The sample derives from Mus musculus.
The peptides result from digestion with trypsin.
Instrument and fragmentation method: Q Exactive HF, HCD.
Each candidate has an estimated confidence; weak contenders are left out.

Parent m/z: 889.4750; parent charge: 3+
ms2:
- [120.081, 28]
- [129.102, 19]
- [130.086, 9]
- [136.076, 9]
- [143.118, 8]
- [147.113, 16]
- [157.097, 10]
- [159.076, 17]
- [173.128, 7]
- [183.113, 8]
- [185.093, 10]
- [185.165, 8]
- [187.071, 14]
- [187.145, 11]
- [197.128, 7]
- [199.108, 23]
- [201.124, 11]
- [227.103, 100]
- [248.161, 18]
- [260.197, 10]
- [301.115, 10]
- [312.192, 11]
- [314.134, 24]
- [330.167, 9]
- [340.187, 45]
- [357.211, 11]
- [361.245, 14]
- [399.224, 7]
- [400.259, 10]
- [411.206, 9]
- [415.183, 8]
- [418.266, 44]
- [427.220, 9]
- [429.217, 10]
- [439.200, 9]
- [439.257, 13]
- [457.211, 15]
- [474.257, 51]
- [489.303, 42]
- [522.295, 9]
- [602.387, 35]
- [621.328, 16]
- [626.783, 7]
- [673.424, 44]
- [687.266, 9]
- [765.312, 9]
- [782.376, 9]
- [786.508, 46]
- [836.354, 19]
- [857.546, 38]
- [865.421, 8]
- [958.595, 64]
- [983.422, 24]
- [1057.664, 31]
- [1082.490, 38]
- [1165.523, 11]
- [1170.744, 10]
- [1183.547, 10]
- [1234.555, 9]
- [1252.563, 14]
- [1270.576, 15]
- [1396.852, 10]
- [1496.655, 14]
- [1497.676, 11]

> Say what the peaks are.
147.113,y1
260.197,y2
361.245,y3
418.266,y4
489.303,y5
602.387,y6
673.424,y7
786.508,y8
857.546,y9
958.595,y10
1057.664,y11
1170.744,y12
1396.852,y14
187.071,b2
301.115,b3
765.312,b7
836.354,b8
983.422,b9
1082.490,b10
1183.547,b11
1270.576,b12
1496.655,b14
129.102,y1-H2O
130.086,y1-NH3
400.259,y4-H2O
201.124,y4-NH3++
1165.523,b11-H2O
1252.563,b12-H2O
626.783,b12-H2O++
159.076,a2
157.097,int. SP-CO
185.093,int. SP
199.108,int. PE-CO
227.103,int. PE
314.134,int. SPE
340.187,int. PEI
357.211,int. TALA
415.183,int. TSPE
427.220,int. SPEI
439.257,int. PEIV
120.081,immonium F

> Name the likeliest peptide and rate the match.
DANPETHAFVTSPEIVTALAIAGTLK - 99%